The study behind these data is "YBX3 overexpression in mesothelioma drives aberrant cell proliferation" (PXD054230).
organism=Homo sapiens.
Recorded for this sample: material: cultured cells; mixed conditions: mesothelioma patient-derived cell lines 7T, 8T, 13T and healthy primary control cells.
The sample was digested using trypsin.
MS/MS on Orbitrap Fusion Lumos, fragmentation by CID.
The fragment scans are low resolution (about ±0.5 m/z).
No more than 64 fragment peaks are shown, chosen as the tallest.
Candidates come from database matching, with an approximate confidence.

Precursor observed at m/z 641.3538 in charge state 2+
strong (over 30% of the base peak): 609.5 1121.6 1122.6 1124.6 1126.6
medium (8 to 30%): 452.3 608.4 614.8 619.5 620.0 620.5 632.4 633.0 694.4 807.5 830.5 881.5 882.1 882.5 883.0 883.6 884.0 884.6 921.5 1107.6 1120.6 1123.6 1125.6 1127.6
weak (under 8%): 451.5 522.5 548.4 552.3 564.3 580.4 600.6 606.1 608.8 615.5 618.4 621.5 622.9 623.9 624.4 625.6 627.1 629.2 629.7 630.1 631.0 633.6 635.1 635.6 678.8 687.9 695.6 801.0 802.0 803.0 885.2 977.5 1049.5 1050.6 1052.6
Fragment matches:
452.3: b1
552.3: a2
580.4: b2
632.4: parent-H2O++
694.4: b3
807.5: b4
830.5: y6
921.5: b5
1107.6: b6
Peptide call: [TMTpro]-FQNLNWR
Estimated probability: 90%
Elemental formula: C53[13C]7H89N15[15N]2O14
Calculated mass: 1280.6950 Da
Mass error: -1.6 ppm
Intensity explained: 12%
Cleavages seen: 6 of 6
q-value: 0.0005
Residues whose order the peaks leave open: none